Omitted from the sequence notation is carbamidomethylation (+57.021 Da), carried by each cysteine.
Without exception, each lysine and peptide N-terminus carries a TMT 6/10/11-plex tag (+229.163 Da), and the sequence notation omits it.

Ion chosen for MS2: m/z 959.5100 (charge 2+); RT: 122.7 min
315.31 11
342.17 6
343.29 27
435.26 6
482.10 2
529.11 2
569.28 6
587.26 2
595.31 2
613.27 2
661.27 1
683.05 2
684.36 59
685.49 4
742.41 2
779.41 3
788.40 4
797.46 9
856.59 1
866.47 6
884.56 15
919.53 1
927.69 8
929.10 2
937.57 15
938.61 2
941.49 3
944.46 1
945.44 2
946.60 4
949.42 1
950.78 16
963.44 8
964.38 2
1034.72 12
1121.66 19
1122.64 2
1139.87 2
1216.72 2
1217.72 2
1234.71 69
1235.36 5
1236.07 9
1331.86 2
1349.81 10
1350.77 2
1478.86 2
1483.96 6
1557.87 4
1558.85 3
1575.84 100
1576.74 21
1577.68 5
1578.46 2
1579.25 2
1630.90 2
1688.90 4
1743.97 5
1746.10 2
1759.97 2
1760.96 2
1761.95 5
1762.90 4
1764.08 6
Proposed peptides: {"LPEDLSAPSTNEFLR": "very high"}
Formula: C82[13C]4H137N20[15N]O28; Theoretical neutral mass: 1917.0046 Da; Precursor mass error: +0.4 ppm; Intensity explained: 83%; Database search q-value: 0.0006; Protein match: Lysine--tRNA ligase (PAPYR_3512, A0ABQ8UMQ7); Protein positions: 423-437; Measured neutral mass: 1917.005 Da
Peaks accounted for:
  1575.84 y14
  1234.71 y11
  684.36 b4
  343.29 b1
  1576.74 y14 13C
  1121.66 y10
  950.78 prec-H2O++
  937.57 b7-H2O
  884.56 b6
  1034.72 y9 or b8-H2O
  315.31 a1
  1349.81 y12
  797.46 b5
  963.44 y8
  927.69 a7
  1483.96 b12
  569.28 b3
  435.26 y3
  1743.97 b14
  1557.87 y14-H2O
  685.49 b4 13C
  788.40 y14++
  946.60 y8-NH3
  1478.86 y13
  1331.86 y12-H2O
  1216.72 y11-H2O
  938.61 b7-H2O 13C
  1122.64 y10 13C
  1630.90 b13
  1350.77 y12 13C
  964.38 y8 13C

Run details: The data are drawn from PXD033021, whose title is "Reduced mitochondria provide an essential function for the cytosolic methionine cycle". The specimen is from Paratrimastix pyriformis. Sample conditions: material: cells; tmt channels: differential centrifugation subcellular fractions (LOPIT). Cleaved with trypsin. Mass spectrometer Orbitrap Fusion, fragmentation CID. Expect fragment mass errors of up to 0.5 m/z.